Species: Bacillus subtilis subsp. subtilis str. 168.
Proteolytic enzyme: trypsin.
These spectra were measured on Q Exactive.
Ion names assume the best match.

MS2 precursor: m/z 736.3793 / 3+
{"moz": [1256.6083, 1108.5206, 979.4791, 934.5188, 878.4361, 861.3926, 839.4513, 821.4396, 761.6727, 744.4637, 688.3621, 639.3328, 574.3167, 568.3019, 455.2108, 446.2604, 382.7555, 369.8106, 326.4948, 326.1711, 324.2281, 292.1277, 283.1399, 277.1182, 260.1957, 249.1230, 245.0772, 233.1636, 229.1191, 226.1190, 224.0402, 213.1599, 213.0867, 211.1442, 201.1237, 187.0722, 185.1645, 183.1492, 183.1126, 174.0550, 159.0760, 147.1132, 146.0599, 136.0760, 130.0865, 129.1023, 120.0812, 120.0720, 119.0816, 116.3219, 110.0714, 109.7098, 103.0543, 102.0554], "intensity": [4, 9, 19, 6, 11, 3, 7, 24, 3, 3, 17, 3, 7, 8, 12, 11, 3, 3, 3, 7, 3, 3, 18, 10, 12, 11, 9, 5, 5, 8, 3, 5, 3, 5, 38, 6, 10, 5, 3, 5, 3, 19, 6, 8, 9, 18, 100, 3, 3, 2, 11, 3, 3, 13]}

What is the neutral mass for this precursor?
Neutral mass: 2206.116 Da; formula: (m/z − 1.00728) × 3.

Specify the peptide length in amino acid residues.
Residue count: 19.

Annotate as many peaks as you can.
- 102.0554: imm(E)
- 120.0812: imm(F)
- 129.1023: y(1)-18
- 130.0865: y(1)-17
- 147.1132: y(1)
- 159.0760: internal-AS
- 183.1126: internal-SI-18
- 183.1492: a(2)
- 187.0722: internal-GE
- 201.1237: internal-SI
- 211.1442: b(2)
- 229.1191: internal-LD
- 245.0772: internal-DE
- 249.1230: internal-FE-28
- 260.1957: y(2)
- 277.1182: internal-FE
- 292.1277: internal-TW(+3.99)
- 324.2281: b(3)
- 326.1711: internal-PLD
- 446.2604: y(4)
- 455.2108: internal-PLDE
- 568.3019: b(5)
- 574.3167: y(5)
- 639.3328: internal-PLDEIA
- 688.3621: y(6)
- 821.4396: b(8)-18
- 839.4513: b(8)
- 878.4361: y(7)
- 934.5188: b(9)-18
- 979.4791: y(8)
- 1108.5206: y(9)

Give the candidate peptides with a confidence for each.
LPLDEIASIFETW(+3.99)NQGELK [fairly high, 90%]

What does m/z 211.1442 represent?
Assignment for m/z 211.1442: b(2), i.e. the first 2 residues (LP), charge 1+.

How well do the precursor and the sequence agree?
The calculated value is m/z 736.3792, and the resulting error is +0.1 ppm.

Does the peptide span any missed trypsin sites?
None present.

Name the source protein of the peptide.
6-phosphogluconate dehydrogenase, NAD(+)-dependent, decarboxylating (gntZ, P12013), residues 208 to 226.